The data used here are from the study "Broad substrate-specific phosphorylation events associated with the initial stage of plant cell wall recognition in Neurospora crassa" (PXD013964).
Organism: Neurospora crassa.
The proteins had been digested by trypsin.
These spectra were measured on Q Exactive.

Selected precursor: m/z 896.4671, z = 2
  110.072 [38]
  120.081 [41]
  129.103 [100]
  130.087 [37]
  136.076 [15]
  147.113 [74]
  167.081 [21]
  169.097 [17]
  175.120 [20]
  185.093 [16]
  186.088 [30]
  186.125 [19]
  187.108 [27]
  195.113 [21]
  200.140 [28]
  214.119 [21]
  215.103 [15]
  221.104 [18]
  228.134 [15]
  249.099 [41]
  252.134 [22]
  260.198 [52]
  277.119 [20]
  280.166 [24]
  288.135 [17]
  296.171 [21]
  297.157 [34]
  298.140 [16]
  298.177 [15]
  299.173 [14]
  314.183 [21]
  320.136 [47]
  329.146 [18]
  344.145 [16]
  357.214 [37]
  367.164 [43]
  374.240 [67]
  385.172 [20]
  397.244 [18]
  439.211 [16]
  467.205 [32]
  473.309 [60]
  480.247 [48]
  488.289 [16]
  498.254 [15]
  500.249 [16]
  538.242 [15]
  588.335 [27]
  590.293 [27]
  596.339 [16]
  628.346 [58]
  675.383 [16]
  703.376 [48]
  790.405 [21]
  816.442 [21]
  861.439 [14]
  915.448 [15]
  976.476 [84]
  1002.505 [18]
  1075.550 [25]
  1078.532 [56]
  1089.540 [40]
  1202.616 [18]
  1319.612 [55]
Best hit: KGQFELSADVEDVNLK
Certainty: fairly confident, 90%
Theoretical neutral mass: 1790.9050 Da | Precursor mass error: +8.1 ppm | Share of listed intensity explained: 62% | Bonds covered: 13 of 15 | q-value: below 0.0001 | From protein: Aspartate--tRNA ligase, cytoplasmic (NCU00915, Q7SFD2) | Species: Neurospora crassa | Observed mass: 1790.920 Da | Stretches of unproven order: K1-G2, F4-E5
Fragment matches:
y1-18: 129.103
b9: 976.476
y1: 147.113
y3: 374.240
y4: 473.309
b12: 1319.612
y2: 260.198
b6: 703.376
Imm-F: 120.081
y10: 1089.540
y1-17: 130.087
y3-17: 357.214
b3-17: 297.157
internal GQ: 186.088
internal NL-28: 200.140
b5: 590.293
internal DV-28: 187.108
y5: 588.335
b10: 1075.550
b3: 314.183
b3-18: 296.171
internal VN: 214.119
y7: 816.442
b7: 790.405
internal FE: 277.119
b2: 186.125
y11: 1202.616
y9: 1002.505
internal DVN: 329.146
b2-17: 169.097
internal DVE: 344.145
a6: 675.383
internal NL: 228.134
internal DV: 215.103
b8: 861.439